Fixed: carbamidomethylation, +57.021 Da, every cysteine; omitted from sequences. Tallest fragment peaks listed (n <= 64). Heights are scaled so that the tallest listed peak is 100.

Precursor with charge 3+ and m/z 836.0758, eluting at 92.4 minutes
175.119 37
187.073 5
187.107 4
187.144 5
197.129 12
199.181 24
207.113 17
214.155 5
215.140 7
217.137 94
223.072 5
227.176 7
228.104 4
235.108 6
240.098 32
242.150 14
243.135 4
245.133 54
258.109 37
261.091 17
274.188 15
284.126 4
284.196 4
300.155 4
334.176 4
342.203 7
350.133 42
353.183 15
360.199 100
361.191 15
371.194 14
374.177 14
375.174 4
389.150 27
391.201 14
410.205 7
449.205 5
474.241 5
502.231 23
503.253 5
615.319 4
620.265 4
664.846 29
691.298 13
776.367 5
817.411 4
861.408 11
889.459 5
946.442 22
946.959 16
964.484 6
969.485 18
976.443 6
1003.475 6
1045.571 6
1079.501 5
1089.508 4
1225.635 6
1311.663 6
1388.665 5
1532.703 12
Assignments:
ion	m/z
y1+	175.12
y3+	360.20
y7+	776.37
y8+	889.46
y9+	1045.57
y12++	664.85
y17++	946.44
b2+	245.13
b3+	374.18
b4+	502.23
b5+	615.32
y12-NH3+	1311.66
a2+	217.14
a4+	474.24
internal-AD	187.07
internal-QL-CO	214.16
internal-EQ-H2O	240.10
internal-QL	242.15
internal-EQ	258.11
internal-ME	261.09
internal-DPA	284.13
internal-LGY	334.18
internal-EQL-H2O	353.18
internal-EQL	371.19
internal-MEQ	389.15
internal-GYLD	449.21
ID: LMEQLGYLDDPADRLGMLDGQR
Match confidence: 90%
Calculated monoisotopic mass: 2505.1992 Da
Bonds covered: 10 of 21
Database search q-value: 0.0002
Observed mass: 2505.206 Da

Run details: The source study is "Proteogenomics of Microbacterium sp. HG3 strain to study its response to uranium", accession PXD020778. Sample origin: Microbacterium sp. Experimental condition: strain: HG3. Proteins were cut into peptides with trypsin. Source instrument: Q Exactive HF.